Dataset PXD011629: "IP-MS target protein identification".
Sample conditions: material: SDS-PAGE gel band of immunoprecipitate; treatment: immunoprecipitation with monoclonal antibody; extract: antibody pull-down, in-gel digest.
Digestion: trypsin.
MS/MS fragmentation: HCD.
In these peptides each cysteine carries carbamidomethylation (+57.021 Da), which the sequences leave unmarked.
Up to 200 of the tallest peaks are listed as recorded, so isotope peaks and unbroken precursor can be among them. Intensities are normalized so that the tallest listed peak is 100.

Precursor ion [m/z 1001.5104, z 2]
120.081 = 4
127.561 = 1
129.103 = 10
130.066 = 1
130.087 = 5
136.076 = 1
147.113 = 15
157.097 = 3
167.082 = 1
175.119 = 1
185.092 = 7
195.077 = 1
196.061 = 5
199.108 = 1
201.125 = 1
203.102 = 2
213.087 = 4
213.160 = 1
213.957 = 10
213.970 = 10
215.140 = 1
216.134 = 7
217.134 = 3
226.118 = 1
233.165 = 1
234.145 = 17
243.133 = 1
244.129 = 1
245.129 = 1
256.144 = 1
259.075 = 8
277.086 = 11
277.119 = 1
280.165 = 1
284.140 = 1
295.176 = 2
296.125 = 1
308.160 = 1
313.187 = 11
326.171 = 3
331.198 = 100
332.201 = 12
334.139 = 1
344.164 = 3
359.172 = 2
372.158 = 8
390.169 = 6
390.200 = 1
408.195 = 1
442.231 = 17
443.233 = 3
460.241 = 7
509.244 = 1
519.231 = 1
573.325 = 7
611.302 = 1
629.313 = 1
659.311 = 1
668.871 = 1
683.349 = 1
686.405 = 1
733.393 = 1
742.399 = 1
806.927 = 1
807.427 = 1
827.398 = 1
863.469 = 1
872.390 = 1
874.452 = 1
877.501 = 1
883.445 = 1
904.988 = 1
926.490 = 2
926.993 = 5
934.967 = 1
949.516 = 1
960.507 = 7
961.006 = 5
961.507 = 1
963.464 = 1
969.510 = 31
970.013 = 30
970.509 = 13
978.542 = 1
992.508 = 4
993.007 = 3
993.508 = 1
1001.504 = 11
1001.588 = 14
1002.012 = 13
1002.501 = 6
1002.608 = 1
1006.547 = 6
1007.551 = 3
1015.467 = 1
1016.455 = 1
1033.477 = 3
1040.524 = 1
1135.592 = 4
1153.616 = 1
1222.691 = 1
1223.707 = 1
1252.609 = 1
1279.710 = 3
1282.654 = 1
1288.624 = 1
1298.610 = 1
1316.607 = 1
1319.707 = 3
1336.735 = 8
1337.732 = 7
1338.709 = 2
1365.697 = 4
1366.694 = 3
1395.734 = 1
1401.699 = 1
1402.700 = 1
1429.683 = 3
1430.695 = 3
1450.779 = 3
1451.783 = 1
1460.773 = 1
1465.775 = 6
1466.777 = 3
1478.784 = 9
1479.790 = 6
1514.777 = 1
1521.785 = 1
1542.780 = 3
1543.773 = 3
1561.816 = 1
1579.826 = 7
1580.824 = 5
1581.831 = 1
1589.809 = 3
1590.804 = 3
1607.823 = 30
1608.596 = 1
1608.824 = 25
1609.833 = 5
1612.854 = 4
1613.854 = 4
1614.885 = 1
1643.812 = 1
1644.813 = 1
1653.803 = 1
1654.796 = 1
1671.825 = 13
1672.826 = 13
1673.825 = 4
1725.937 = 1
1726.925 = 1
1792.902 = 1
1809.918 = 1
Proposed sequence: EM(+15.99)LFEGGPRPWILEPSK
Match confidence: confident
Formula: C92H140N22O26S; Calculated monoisotopic mass: 2001.0030 Da; Matched intensity: 77%; Organism: Homo sapiens; Measured neutral mass: 2001.006 Da; Residues whose order the peaks leave open: E1-M2, P8-R9, P10-W11
What each peak is: 331.198 y3, 969.510 parent-CH4SO^2+, 1607.823 b14-CH4SO, 970.013 parent-CH4SO^2+ iso1, 1608.824 b14-CH4SO iso1, 442.231 y4-H2O, 234.145 y2, 147.113 y1, 1671.825 b14, 1002.012 parent^2+ iso1, 970.509 parent-CH4SO^2+ iso2, 1672.826 b14 iso1, 332.201 y3 iso1, 313.187 y3-H2O, 277.086 b2, 1001.504 parent^2+, 129.103 y1-H2O, 1478.784 b13-CH4SO, 1336.735 y12, 372.158 b3-H2O, 259.075 b2-H2O, 1337.732 y12 iso1, 185.092 int(PS), 573.325 y5, 216.134 y2-H2O, 460.241 y4, 390.169 b3, 1479.790 b13-CH4SO iso1, 1465.775 y13, 130.087 y1-NH3, 1609.833 b14-CH4SO iso2, 1365.697 b12-CH4SO, 992.508 parent-H2O^2+, 120.081 imm F, 213.087 b2-CH4SO, 1613.854 y14 iso1, 1612.854 y14, 1673.825 b14 iso2, 1542.780 b13, 1429.683 b12, 326.171 b3-CH4SO, 1543.773 b13 iso1, 1033.477 b9, 1466.777 y13 iso1, 1279.710 y11, 993.007 parent-H2O^2+ iso1, 1430.695 b12 iso1, 1319.707 y12-NH3, 1366.694 b12-CH4SO iso1, 443.233 y4-H2O iso1, 157.097 int(PS-CO), 519.231 b4-H2O, 1222.691 y10, 1653.803 b14-H2O, 277.119 int(FE), 807.427 y14^2+ iso1, 334.139 int(FEG), 1725.937 y15, 1654.796 b14-H2O iso1, 1514.777 a13, 993.508 parent-H2O^2+ iso2, 806.927 y14^2+, 1298.610 b11-H2O, 863.469 y15^2+, 284.140 int(PW), 733.393 y13^2+, 1252.609 b11-CH4SO, 668.871 y12^2+, 1402.700 a12 iso1, 390.200 int(LFE), 1316.607 b11, 686.405 y6, 256.144 int(PW-CO), 1401.699 a12, 167.082 int(PS-H2O), 1015.467 b9-H2O, 1016.455 b9-NH3, 827.398 b14-H2O^2+, 215.140 int(LE-CO), 243.133 int(LE), 408.195 int(M(+15.99)LF)